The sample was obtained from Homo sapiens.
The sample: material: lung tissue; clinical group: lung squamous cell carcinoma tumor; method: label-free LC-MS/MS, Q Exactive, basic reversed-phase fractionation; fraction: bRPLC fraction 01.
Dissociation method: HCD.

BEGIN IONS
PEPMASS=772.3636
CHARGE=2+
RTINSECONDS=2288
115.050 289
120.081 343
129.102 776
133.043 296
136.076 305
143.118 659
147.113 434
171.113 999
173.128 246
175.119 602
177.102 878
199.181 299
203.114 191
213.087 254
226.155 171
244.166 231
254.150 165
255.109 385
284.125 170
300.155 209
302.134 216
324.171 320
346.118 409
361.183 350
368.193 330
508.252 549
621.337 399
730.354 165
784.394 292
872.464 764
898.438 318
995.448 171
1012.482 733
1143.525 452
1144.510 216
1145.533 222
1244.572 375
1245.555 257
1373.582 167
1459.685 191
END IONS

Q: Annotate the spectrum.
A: {"175.119": "y1", "361.183": "y3", "508.252": "y4", "621.337": "y5", "784.394": "y6", "898.438": "y7", "1012.482": "y8", "1143.525": "y9", "1244.572": "y10", "171.113": "b2", "300.155": "b3", "995.448": "y8-NH3", "143.118": "a2", "284.125": "int. AET-H2O", "302.134": "int. AET", "120.081": "immonium F", "136.076": "immonium Y"}

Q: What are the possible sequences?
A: {"VAETMNNYLFGER": 0.99}

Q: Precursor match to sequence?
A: The expected m/z is 772.3641, making the error -0.7 ppm.